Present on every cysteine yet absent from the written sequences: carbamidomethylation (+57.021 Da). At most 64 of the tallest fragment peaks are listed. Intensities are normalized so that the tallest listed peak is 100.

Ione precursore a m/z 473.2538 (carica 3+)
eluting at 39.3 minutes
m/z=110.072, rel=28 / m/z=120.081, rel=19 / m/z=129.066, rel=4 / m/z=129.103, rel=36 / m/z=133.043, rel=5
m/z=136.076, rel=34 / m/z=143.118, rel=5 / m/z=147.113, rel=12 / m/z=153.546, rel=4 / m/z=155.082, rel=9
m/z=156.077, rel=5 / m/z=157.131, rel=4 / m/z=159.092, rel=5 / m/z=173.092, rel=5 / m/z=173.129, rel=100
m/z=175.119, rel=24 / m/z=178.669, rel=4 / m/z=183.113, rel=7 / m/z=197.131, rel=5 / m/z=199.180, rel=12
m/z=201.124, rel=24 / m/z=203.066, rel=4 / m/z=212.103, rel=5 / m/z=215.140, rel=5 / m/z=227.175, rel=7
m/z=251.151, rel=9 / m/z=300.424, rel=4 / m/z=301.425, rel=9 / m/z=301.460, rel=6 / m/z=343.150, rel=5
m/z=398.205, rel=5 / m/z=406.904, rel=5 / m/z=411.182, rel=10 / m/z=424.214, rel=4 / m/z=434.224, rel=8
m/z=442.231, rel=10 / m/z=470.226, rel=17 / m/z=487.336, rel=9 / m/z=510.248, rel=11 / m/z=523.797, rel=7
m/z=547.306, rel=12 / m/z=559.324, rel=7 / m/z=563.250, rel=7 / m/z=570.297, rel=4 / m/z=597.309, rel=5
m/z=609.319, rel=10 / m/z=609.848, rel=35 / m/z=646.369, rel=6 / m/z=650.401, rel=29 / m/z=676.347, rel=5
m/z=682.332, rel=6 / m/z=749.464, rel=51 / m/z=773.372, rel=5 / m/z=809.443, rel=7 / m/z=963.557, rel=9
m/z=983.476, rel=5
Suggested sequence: IHCVVYVIDATK
Probability correct: 99%
PTMs: only the fixed ones
Elemental formula: C64H104N16O18S
Monoisotopic mass: 1416.7435 Da
Mass error: -2.8 ppm
Bonds covered: 8 of 11
Ions assigned: immonium H at 110.072, y1-H2O+ at 129.103, immonium C(cam) at 133.043, immonium Y at 136.076, y1+ at 147.113, b2+ at 251.151, b3+ at 411.182, y4+ at 434.224, b4+ at 510.248, y5+ at 547.306, b5+ at 609.319, y6+ at 646.369, y7+ at 809.443

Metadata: Taxonomy: Danio rerio. Sample conditions: material: gastrointestinal tract. Digestion enzyme: trypsin. The instrument was Q Exactive HF, and the fragmentation method was HCD.